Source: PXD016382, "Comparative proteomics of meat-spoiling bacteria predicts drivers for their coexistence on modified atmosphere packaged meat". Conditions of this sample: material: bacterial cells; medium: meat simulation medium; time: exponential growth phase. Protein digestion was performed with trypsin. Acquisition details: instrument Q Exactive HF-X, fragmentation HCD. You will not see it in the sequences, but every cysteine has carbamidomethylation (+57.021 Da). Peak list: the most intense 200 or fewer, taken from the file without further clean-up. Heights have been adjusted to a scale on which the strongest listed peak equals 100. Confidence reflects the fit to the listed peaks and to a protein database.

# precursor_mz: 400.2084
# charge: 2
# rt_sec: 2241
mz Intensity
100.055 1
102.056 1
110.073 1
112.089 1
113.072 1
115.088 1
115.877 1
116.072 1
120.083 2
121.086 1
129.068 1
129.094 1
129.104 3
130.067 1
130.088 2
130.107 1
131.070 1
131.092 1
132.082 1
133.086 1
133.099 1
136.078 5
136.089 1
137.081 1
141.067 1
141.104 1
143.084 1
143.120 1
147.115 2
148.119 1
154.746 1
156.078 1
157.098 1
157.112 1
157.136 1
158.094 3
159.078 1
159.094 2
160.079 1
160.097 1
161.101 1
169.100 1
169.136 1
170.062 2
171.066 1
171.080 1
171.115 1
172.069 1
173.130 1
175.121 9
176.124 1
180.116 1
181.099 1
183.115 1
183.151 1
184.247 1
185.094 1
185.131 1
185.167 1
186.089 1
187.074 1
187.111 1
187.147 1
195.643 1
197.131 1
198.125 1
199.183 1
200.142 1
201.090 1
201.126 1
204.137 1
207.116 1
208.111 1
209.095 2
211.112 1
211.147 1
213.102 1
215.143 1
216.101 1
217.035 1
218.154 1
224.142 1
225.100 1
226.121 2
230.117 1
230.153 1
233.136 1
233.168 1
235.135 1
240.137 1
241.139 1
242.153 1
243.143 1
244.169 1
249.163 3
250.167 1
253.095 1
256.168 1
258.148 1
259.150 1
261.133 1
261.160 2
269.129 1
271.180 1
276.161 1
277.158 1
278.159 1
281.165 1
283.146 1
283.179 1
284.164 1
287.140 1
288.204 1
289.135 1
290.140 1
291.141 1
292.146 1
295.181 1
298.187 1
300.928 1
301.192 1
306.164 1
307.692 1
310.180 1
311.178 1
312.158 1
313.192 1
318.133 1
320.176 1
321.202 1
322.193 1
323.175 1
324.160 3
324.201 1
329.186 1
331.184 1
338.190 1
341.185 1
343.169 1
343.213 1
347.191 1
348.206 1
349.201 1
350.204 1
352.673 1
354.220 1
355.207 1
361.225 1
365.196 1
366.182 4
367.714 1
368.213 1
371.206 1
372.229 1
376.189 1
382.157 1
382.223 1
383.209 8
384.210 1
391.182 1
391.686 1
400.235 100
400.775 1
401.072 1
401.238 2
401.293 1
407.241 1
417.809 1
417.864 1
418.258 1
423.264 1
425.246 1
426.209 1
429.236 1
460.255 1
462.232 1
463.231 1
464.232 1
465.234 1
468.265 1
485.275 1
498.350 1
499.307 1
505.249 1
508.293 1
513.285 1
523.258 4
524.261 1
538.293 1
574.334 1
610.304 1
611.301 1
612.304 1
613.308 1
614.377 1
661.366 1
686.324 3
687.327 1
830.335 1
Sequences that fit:
1. LYFN(deam)GGK (firm)
Precursor error: +13.8 ppm; Matched intensity: 14%; Cleavages seen: 6 of 6; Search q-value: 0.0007; Residues whose order the peaks leave open: none
Labelled peaks: [(120.083, "imm. F"), (121.086, "imm. F M+1"), (129.104, "y1-18"), (130.088, "y1-17"), (130.107, "y1-18 M+1"), (131.092, "y1-17 M+1"), (136.078, "imm. Y"), (137.081, "imm. Y M+1"), (147.115, "y1"), (148.119, "y1 M+1"), (187.111, "y2-17"), (204.137, "y2"), (249.163, "a2"), (250.167, "a2 M+1"), (261.160, "y3"), (277.158, "b2"), (278.159, "b2 M+1"), (376.189, "y4"), (523.258, "y5"), (524.261, "y5 M+1"), (686.324, "y6"), (687.327, "y6 M+1")]